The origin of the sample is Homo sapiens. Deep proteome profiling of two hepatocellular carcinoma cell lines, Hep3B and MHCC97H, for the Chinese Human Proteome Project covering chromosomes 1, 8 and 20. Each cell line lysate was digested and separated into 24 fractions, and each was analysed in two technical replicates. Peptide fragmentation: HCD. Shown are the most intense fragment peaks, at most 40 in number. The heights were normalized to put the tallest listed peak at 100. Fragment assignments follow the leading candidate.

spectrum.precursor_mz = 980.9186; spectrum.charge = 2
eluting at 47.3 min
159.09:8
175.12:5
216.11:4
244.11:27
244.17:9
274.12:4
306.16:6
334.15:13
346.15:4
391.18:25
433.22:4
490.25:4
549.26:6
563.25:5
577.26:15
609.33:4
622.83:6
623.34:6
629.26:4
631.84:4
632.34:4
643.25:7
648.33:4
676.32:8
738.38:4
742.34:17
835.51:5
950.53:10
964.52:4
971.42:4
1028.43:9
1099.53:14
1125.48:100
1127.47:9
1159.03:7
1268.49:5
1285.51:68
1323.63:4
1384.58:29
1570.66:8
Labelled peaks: 159.09 W immonium, 175.12 y1, 216.11 a2, 244.11 b2, 306.16 int(WF-CO), 334.15 int(WF), 391.18 b3, 433.22 int(FWV), 549.26 a4, 563.25 y10++, 577.26 b4, 629.26 y4, 643.25 y11++, 648.33 a5, 676.32 b5, 742.34 y5, 1028.43 y9, 1125.48 y10, 1268.49 y11-NH3, 1285.51 y11, 1384.58 y12, 1570.66 y13
Candidate: GWFWVC(+57.02)PGGGDIC(+57.02)MYR, probability 99%
Modified residues: carbamidomethylation on C6 and carbamidomethylation on C13
Backbone bonds with an ion: 9 of 15
Organism: Homo sapiens
Measured neutral mass: 1959.823 Da
Residues the ladder does not order: G1-W2, G8-D11, C13-Y15